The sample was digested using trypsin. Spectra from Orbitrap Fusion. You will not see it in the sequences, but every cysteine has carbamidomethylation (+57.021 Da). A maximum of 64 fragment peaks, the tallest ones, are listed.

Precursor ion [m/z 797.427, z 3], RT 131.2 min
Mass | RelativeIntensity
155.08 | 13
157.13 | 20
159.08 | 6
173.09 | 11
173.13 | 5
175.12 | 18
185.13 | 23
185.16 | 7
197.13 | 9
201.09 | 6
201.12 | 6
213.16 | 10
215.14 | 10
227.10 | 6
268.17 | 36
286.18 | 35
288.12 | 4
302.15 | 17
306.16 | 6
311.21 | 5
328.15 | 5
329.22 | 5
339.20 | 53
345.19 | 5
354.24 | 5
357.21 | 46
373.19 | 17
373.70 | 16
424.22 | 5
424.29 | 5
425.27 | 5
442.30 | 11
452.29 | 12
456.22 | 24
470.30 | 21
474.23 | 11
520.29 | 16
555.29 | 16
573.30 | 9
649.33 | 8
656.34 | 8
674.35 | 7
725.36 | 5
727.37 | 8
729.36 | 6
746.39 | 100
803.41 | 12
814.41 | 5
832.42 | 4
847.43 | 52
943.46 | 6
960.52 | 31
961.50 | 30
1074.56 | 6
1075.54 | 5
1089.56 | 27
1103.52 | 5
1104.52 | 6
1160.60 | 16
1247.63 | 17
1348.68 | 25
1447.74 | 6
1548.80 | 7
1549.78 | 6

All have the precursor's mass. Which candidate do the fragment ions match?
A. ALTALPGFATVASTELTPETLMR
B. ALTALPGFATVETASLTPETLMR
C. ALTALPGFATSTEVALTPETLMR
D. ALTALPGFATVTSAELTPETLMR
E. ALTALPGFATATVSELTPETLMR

Option D. Compare the matched b and y ions: 17 for A, 16 for B, 15 for C, 19 for D and 16 for E.

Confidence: 99%
Annotated peaks:
PG internal 155.08
a(2) 157.13
SA internal 159.08
TA internal 173.09
TV-CO internal 173.13
y(1) 175.12
b(2) 185.13
LT-H2O internal 197.13
AE internal 201.09
TV internal 201.12
LT internal 215.14
PE internal 227.10
b(3)-H2O 268.17
b(3) 286.18
SAE internal 288.12
PGF internal 302.15
y(2) 306.16
TPE internal 328.15
a(4) 329.22
b(4)-H2O 339.20
b(4) 357.21
PGFA internal 373.19
y(6)++ 373.70
y(7)++ 424.22
a(5) 442.30
b(5)-H2O 452.29
b(5) 470.30
PGFAT internal 474.23
y(4) 520.29
PGFATV internal 573.30
y(5) 649.33
y(6)-NH3 729.36
y(6) 746.39
y(7) 847.43
y(8) 960.52
y(9) 1089.56
y(10) 1160.60
y(11) 1247.63
y(12) 1348.68
y(13) 1447.74
y(14) 1548.80